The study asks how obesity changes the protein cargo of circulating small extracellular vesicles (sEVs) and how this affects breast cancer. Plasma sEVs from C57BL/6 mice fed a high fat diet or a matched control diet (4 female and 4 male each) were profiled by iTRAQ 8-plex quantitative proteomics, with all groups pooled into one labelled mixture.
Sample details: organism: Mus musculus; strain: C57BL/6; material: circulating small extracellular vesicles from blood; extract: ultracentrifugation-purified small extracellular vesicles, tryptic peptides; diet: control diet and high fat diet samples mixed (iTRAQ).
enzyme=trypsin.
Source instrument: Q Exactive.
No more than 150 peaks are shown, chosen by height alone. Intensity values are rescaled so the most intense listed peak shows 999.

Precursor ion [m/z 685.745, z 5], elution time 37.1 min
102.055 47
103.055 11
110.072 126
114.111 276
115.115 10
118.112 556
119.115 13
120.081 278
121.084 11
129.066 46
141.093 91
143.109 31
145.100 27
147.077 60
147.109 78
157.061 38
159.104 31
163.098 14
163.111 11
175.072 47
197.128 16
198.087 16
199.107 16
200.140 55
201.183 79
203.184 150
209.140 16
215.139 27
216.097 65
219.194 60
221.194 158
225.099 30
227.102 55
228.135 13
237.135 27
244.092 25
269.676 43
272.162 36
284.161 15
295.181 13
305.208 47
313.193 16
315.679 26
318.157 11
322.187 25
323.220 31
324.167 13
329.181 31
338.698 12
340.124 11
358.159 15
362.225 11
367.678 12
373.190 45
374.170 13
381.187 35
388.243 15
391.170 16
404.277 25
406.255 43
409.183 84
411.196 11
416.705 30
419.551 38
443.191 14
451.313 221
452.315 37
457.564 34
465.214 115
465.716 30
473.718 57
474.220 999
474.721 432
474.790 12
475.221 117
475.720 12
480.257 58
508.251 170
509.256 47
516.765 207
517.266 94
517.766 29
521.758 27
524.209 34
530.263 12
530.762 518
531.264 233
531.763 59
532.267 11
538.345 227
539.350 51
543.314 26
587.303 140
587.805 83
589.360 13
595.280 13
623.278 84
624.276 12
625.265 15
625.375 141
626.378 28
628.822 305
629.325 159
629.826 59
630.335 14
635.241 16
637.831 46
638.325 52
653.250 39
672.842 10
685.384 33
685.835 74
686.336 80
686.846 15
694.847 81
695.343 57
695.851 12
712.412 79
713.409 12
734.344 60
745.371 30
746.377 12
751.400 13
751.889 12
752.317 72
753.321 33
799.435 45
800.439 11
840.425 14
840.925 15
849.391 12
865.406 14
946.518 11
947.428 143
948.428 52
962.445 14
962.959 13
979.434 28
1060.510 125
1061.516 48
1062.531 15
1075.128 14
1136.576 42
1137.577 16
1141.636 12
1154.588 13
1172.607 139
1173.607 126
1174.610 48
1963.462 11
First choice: [+304.2054]-THSDSDILTNIEDPSSHVPEFSSSSK[+304.2054] (confidence 99%)
PTMs: an iTRAQ 8-plex tag on the N-terminus and an iTRAQ 8-plex tag on K26 | Formula: C132[13C]14H230N38[15N]2O54 | Monoisotopic mass: 3423.6891 Da | Explained intensity: 73% | Order not shown by the fragments: E12-D13, P14-V18, P19-E20
What each peak is: 451.31 y1 | 538.35 y2 | 269.68 y2++ | 625.38 y3 | 313.19 y3++ | 712.41 y4 | 799.44 y5 | 946.52 y6 | 1172.61 y8 | 840.43 y13++ | 962.45 y15++ | 406.26 b1 | 543.31 b2 | 272.16 b2++ | 315.68 b3++ | 745.37 b4 | 373.19 b4++ | 416.71 b5++ | 947.43 b6 | 474.22 b6++ | 1060.51 b7 | 530.76 b7++ | 587.30 b8++ | 637.83 b9++ | 694.85 b10++ | 751.40 b11++ | 1154.59 y8-H2O | 465.21 b6-H2O++ | 521.76 b7-H2O++ | 628.82 b9-H2O++ | 147.08 internal SS-CO | 157.06 internal SS-H2O | 175.07 internal SS | 197.13 internal VP | 198.09 internal TN-H2O | 199.11 internal PE-CO | 200.14 internal NI-CO | 209.14 internal HV-CO | 215.14 internal LT | 216.10 internal TN | 225.10 internal HS | 227.10 internal PE | 228.14 internal NI | 237.14 internal HV | 324.17 internal SHV | 329.18 internal LTN | 340.12 internal HSD | 358.16 internal IED | 374.17 internal PEF | 409.18 internal PSSH | 411.20 internal SSHV | 508.25 internal PSSHV | 102.06 imm(E) | 110.07 imm(H) | 305.21 tag ion | 114.11 reporter | 115.12 reporter | 118.11 reporter | 119.12 reporter | 452.32 y1 isotope | 465.72 b6-H2O++ isotope | 474.72 b6++ isotope | 475.22 b6++ 2nd isotope | 475.72 b6++ 3rd isotope | 509.26 internal PSSHV isotope | 531.26 b7++ isotope | 531.76 b7++ 2nd isotope | 532.27 b7++ 3rd isotope | 539.35 y2 isotope | 587.81 b8++ isotope | 626.38 y3 isotope | 629.33 b9-H2O++ isotope | 629.83 b9-H2O++ 2nd isotope | 695.34 b10++ isotope | 746.38 b4 isotope | 800.44 y5 isotope | 840.93 y13++ isotope | 948.43 b6 isotope | 1061.52 b7 isotope | 1173.61 y8 isotope | 1174.61 y8 2nd isotope